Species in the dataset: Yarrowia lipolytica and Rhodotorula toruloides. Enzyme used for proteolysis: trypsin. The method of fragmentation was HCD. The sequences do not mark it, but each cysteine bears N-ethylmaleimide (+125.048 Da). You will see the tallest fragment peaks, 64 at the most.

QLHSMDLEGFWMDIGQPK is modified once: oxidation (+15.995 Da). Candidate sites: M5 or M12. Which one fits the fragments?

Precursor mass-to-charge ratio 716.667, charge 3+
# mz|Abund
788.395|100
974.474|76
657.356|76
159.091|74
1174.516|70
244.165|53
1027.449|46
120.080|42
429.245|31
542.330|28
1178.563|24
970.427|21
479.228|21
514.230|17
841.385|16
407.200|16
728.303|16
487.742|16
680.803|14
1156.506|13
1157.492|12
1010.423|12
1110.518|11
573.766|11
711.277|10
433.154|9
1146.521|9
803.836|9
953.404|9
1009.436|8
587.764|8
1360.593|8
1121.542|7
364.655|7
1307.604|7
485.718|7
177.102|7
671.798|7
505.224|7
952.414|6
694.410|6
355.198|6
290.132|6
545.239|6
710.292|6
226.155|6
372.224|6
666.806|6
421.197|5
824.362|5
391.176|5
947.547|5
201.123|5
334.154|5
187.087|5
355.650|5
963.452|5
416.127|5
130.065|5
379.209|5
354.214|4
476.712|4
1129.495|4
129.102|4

y7 at 788.395, y8 at 974.474 and b10 at 1174.516 can be matched with the modification on M5, but not with it on M12. The peptide is QLHSM(ox)DLEGFWMDIGQPK, with the modification on M5.

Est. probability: 99%
Peak annotations: 120.080 imm F, 129.102 y1-H2O, 159.091 imm W, 226.155 y2-H2O, 244.165 y2, 334.154 int. FW, 354.214 y3-H2O, 355.198 y3-NH3, 355.650 b6-H2O++, 364.655 b6++, 372.224 y3, 379.209 b3, 391.176 int. GFW, 421.197 b7++, 429.245 y4, 433.154 int. WMD, 476.712 b8-H2O++, 479.228 y8-NH3++, 485.718 b8++, 487.742 y8++, 505.224 b9-H2O++, 514.230 b9++, 542.330 y5, 587.764 b10++, 657.356 y6, 671.798 b11-H2O++, 680.803 b11++, 710.292 b6-H2O, 711.277 b6-NH3, 728.303 b6, 788.395 y7, 803.836 b13++, 824.362 b7-NH3, 841.385 b7, 952.414 b8-H2O, 953.404 b8-NH3, 963.452 b9-CH4SO, 970.427 b8, 974.474 y8, 1009.436 b9-H2O, 1010.423 b9-NH3, 1027.449 b9, 1110.518 b10-CH4SO, 1121.542 y9, 1146.521 a10, 1156.506 b10-H2O, 1157.492 b10-NH3, 1174.516 b10, 1178.563 y10, 1307.604 y11, 1360.593 b11